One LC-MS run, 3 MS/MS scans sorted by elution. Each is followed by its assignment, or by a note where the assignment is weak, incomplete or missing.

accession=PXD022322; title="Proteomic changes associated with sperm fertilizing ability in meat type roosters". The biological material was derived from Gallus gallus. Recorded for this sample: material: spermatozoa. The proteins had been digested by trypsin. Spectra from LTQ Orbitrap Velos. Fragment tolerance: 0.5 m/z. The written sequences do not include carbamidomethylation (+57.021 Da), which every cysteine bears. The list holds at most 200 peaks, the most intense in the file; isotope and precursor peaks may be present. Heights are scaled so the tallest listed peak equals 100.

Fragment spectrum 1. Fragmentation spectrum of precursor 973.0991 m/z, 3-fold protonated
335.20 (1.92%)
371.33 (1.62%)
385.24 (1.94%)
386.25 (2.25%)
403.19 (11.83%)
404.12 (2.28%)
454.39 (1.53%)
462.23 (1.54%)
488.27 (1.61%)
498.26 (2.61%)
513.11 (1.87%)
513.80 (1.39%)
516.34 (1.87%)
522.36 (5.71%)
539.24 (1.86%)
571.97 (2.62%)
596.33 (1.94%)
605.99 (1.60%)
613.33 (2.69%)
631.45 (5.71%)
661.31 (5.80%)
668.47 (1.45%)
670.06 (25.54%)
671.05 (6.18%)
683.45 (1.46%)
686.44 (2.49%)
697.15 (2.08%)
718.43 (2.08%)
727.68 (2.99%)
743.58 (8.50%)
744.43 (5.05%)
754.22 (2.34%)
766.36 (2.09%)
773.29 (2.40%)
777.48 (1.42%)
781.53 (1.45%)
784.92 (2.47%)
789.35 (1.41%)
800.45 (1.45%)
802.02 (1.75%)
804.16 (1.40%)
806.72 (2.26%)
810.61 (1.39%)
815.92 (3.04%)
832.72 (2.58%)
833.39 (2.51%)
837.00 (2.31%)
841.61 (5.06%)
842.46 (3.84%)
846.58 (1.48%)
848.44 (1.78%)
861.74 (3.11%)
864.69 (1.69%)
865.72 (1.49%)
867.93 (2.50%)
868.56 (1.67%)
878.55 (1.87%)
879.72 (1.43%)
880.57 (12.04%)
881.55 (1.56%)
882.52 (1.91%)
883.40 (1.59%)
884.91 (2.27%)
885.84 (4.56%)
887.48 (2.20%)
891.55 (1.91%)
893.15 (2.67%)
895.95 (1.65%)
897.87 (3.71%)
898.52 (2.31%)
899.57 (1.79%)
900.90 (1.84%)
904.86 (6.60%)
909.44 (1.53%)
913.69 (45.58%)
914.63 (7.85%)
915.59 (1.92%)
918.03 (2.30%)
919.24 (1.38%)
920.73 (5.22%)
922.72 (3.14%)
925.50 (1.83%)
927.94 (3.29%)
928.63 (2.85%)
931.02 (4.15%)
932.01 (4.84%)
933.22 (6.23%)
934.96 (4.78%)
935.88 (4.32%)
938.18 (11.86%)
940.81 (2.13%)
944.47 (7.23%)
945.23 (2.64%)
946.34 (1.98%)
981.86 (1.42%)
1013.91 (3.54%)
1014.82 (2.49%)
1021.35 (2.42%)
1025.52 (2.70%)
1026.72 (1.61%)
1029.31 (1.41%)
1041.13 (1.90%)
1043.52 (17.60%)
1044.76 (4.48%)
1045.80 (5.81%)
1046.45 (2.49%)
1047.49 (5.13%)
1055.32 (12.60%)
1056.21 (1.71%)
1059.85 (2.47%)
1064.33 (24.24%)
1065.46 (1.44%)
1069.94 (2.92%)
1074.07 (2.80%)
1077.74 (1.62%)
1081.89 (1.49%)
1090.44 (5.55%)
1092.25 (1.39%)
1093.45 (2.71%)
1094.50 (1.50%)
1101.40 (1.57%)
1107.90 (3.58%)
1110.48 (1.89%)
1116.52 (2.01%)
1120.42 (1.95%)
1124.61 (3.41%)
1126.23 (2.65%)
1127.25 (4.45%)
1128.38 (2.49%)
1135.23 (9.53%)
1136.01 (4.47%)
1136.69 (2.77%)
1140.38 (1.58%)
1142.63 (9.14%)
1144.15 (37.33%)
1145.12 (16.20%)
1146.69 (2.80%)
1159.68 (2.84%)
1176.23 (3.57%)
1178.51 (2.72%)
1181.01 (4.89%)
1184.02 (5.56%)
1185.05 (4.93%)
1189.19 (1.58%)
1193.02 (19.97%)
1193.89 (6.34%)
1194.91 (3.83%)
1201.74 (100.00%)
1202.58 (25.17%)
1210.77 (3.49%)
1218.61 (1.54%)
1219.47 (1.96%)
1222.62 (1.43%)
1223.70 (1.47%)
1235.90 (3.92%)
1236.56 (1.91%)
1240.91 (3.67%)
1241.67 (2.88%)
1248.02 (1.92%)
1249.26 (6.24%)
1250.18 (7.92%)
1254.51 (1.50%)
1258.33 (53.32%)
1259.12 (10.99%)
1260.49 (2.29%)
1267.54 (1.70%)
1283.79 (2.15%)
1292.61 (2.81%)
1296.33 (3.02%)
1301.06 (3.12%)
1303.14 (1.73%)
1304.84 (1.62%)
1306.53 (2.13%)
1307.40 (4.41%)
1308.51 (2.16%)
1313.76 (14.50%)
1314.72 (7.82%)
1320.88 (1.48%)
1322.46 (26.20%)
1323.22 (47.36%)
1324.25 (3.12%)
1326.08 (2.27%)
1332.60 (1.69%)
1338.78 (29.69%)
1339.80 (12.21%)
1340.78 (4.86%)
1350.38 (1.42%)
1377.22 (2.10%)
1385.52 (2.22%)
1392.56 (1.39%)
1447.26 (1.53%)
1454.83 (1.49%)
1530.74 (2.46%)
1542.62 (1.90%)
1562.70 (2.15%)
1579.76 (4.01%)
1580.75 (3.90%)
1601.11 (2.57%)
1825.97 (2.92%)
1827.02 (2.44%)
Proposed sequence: CLEIDCWDGSNNDPVVYHGHTLTSK (prob. 99%)
Elemental formula: C124H185N35O43S2; Theoretical neutral mass: 2916.2807 Da; Stretches of unproven order: C1-E3, W7-D8, G9-S10, N11-D13, P14-V15, H20-K25
Peak identities: 1201.74 [y(21)++], 1258.33 [y(22)++], 913.69 [y(17)++], 1144.15 [y(20)++], 1338.78 [y(12)], 1322.46 [y(23)++ or a(11)], 670.06 [y(12)++], 1064.33 [y(19)++], 1193.02 [y(21)-NH3++ or y(21)-H2O++], 1043.52 [y(9)], 1313.76 [y(23)-H2O++], 1055.32 [y(19)-H2O++], 1339.80 [y(12) isotope], 880.57 [y(8)], 938.18 [b(16)++], 403.19 [b(3)], 1135.23 [y(20)-H2O++], 1142.63 [y(10)], 743.58 [y(7)], 631.45 [b(5)], 841.61 [y(15)++], 744.43 [y(7) isotope], 1579.76 [b(13)], 1580.75 [b(13) isotope], 1124.61 [y(10)-H2O], 1825.97 [y(17)], 1025.52 [y(9)-H2O], 613.33 [b(5)-H2O], 498.26 [b(4)-H2O], 686.44 [y(6)], 1827.02 [y(17) isotope], 773.29 [b(6)-H2O], 404.12 [b(3) isotope], 1116.52 [b(19)++], 1026.72 [y(9)-H2O isotope], 881.55 [y(8) isotope]

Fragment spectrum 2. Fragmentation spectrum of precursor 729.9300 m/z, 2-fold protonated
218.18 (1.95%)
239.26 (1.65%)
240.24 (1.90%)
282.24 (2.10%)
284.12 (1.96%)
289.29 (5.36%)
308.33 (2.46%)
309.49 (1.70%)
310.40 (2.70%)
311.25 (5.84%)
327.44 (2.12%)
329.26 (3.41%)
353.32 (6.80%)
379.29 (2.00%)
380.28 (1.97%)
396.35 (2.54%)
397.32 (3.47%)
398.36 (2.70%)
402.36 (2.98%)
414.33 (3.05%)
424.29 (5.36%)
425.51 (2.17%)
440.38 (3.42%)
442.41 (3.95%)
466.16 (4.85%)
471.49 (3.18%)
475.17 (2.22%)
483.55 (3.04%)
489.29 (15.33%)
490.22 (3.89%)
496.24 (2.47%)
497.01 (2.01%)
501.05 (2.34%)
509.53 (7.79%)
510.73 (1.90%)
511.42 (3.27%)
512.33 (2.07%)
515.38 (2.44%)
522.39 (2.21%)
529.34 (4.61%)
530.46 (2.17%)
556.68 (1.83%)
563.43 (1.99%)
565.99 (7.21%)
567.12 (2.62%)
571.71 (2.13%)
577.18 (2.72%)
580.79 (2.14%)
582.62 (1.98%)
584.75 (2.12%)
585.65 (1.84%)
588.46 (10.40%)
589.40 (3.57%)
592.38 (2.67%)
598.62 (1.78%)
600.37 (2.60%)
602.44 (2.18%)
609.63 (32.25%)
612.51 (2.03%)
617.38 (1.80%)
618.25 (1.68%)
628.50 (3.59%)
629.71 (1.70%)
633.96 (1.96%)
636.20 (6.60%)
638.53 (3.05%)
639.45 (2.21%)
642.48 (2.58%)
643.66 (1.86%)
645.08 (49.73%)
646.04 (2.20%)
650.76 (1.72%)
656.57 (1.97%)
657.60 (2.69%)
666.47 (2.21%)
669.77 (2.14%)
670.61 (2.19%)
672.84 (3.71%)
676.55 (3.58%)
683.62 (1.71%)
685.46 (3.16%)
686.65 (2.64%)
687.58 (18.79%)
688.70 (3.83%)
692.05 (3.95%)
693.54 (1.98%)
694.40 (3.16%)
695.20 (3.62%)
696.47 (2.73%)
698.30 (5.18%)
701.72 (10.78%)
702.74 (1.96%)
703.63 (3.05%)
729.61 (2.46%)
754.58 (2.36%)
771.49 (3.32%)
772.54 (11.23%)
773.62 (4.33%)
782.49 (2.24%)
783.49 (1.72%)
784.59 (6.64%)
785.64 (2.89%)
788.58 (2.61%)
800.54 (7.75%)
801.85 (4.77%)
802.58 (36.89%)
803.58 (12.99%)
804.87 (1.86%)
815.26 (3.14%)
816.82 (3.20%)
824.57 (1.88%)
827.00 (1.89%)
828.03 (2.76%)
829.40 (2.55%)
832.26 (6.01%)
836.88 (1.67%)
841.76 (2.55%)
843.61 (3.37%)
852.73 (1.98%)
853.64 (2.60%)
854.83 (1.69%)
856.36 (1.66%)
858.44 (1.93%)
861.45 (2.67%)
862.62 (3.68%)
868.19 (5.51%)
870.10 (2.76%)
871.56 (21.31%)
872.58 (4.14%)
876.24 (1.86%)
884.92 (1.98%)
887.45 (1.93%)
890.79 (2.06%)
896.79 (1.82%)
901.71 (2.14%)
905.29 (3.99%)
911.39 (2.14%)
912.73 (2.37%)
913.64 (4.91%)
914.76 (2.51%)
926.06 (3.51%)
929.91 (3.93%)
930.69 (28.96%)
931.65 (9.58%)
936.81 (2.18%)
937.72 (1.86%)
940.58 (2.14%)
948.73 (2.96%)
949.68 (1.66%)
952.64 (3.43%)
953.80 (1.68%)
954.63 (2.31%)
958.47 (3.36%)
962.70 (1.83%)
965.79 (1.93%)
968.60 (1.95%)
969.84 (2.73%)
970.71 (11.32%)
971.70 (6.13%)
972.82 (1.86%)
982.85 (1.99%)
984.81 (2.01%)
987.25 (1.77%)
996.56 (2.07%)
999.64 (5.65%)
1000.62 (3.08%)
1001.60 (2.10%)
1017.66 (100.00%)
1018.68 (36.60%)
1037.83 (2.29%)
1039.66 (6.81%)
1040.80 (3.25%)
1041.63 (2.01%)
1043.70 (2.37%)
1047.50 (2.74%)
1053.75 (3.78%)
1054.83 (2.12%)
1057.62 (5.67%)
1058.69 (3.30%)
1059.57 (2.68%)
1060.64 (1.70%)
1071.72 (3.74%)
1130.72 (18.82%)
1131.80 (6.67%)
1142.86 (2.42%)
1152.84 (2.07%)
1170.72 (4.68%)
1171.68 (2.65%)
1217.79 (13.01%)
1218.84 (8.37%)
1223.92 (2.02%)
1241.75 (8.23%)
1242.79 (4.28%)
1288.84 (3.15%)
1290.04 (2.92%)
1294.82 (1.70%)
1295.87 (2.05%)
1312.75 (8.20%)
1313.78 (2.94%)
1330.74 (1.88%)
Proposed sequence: GLASISKDVVSLAAK (prob. 99%)
Elemental formula: C64H115N17O21; Theoretical neutral mass: 1457.8453 Da; Stretches of unproven order: none
Peak identities: 1017.66 [y(10)], 645.08 [y(13)++], 802.58 [y(8)], 1018.68 [y(10) isotope], 609.63 [y(12)++], 930.69 [y(9)], 871.56 [b(9)], 1130.72 [y(11)], 687.58 [y(7)], 489.29 [y(5)], 1217.79 [y(12)], 803.58 [y(8) isotope], 970.71 [b(10)], 772.54 [b(8)], 701.72 [y(14)++], 588.46 [y(6)], 931.65 [y(9) isotope], 1218.84 [y(12) isotope], 1241.75 [b(13)], 1312.75 [b(14)], 1039.66 [b(11)-H2O], 1131.80 [y(11) isotope], 971.70 [b(10) isotope], 311.25 [b(4)-H2O], 1057.62 [b(11)], 999.64 [y(10)-H2O], 289.29 [y(3)], 424.29 [b(5)-H2O], 913.64 [y(9)-NH3], 1170.72 [b(12)], 529.34 [b(6)], 773.62 [b(8) isotope], 1242.79 [b(13) isotope], 872.58 [b(9) isotope], 442.41 [b(5)], 490.22 [y(5) isotope], 688.70 [y(7) isotope], 589.40 [y(6) isotope], 952.64 [b(10)-H2O], 329.26 [b(4)], 1058.69 [b(11) isotope], 511.42 [b(6)-H2O], 1040.80 [b(11)-H2O isotope], 1288.84 [y(13)], 414.33 [a(5)], 402.36 [y(4)], 1313.78 [b(14) isotope], 1290.04 [y(13) isotope], 1171.68 [b(12) isotope], 914.76 [y(9)-NH3 isotope], 530.46 [b(6) isotope], 953.80 [b(10)-H2O isotope]

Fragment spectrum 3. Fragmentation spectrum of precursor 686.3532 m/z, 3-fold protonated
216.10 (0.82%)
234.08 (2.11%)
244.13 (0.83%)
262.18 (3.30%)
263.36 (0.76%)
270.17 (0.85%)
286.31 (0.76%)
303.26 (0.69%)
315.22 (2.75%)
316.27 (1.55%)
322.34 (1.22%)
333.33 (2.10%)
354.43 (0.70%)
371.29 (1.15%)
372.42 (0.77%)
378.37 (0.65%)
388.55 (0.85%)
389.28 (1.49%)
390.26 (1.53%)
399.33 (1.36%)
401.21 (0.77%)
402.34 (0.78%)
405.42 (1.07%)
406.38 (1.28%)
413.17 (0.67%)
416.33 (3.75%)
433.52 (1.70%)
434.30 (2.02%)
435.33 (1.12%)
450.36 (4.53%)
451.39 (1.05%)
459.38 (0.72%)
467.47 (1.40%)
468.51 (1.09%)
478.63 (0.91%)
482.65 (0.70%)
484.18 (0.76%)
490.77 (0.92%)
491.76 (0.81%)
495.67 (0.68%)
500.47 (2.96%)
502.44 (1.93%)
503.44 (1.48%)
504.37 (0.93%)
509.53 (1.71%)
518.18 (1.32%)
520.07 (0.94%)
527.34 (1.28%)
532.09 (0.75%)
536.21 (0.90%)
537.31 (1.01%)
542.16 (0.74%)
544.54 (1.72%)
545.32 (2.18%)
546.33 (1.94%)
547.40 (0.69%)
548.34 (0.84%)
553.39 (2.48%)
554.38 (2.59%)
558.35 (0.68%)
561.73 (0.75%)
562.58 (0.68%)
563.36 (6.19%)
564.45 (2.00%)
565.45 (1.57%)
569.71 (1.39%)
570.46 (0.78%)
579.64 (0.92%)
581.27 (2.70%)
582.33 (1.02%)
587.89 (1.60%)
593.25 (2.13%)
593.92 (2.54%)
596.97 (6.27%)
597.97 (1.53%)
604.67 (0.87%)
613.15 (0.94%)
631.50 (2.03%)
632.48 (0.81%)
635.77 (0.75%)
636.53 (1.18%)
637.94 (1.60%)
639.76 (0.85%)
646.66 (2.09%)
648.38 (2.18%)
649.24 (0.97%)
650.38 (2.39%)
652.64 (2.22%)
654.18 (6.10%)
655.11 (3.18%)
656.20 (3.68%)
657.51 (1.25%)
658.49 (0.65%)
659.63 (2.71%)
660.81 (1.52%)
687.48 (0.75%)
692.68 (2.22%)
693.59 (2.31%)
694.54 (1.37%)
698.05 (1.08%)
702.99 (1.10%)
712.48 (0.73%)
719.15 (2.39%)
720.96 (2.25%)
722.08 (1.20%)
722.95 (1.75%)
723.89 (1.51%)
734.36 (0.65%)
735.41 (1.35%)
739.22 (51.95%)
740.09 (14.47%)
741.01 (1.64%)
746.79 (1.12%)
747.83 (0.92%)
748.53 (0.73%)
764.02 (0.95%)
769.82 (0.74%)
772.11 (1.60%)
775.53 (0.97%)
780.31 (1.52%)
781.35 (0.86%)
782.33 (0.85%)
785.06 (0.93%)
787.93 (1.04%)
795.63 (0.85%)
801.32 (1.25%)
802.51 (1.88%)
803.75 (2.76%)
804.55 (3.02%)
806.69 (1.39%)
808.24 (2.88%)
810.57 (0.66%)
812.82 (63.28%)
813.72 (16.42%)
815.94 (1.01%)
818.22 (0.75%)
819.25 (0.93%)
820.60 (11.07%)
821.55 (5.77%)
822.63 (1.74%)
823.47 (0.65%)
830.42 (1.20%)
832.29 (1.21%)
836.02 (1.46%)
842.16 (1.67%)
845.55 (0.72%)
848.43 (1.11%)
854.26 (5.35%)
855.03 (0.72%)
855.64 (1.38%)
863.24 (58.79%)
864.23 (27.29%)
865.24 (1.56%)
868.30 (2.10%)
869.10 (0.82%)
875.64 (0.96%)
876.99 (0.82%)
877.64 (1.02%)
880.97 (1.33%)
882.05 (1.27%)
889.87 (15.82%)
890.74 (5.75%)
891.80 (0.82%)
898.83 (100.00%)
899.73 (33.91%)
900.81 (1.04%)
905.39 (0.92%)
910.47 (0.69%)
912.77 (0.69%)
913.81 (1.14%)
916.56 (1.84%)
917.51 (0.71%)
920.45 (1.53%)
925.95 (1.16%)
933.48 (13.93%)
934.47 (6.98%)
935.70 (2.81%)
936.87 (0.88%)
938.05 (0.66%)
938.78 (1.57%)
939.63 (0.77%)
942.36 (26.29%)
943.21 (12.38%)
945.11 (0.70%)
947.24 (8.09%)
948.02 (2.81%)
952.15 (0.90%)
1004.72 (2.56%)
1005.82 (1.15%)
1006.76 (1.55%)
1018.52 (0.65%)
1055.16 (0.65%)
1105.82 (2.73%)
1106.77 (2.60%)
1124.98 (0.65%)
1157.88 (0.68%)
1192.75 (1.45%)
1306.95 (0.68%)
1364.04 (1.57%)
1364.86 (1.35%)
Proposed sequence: APAEPNGAGVSIEAFTQELR (prob. 60%)
Peak identities: 739.22 [y(14)++], 942.36 [b(19)++], 820.60 [b(17)++], 545.32 [y(4)]